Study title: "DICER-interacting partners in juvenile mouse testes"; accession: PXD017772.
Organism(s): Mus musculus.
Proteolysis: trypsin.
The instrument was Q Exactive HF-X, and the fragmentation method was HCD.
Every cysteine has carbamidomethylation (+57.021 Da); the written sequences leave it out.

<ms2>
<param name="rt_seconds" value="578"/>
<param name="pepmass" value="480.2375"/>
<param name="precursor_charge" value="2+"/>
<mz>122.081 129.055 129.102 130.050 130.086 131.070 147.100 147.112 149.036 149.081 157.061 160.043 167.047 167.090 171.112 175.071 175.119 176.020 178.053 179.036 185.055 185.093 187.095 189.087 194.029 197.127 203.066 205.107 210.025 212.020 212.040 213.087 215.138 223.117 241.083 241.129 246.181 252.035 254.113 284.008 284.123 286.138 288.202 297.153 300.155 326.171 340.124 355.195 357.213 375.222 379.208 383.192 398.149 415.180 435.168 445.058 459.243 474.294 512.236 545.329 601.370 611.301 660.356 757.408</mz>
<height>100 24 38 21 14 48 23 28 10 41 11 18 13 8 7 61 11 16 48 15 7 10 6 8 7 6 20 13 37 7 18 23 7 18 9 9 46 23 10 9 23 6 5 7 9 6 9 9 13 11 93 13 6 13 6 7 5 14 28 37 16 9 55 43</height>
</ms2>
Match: DSPDAVEVK (confidence 0.99)
PTMs: none
Calculated mass: 958.4607 Da
Matched intensity: 45%
Bond coverage: 7 of 8
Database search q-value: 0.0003
Protein: General transcription factor II-I repeat domain-containing protein 1 (Gtf2ird1, Q9JI57)
Protein's organism: Mus musculus
Precursor neutral mass: 958.460 Da
Residues the ladder does not order: D1-S2
Ions assigned:
379.21	y7++
175.07	a2
660.36	y6
246.18	y2
757.41	y7
129.10	y1-H2O
545.33	y5
512.24	internal-PDAVE
147.11	y1
284.12	internal-PDA
203.07	b2
130.09	y1-NH3
474.29	y4
415.18	internal-DAVE
357.21	y3-H2O
383.19	internal-PDAV
375.22	y3
300.16	internal-AVE
611.30	internal-PDAVEV
185.06	b2-H2O
286.14	internal-DAV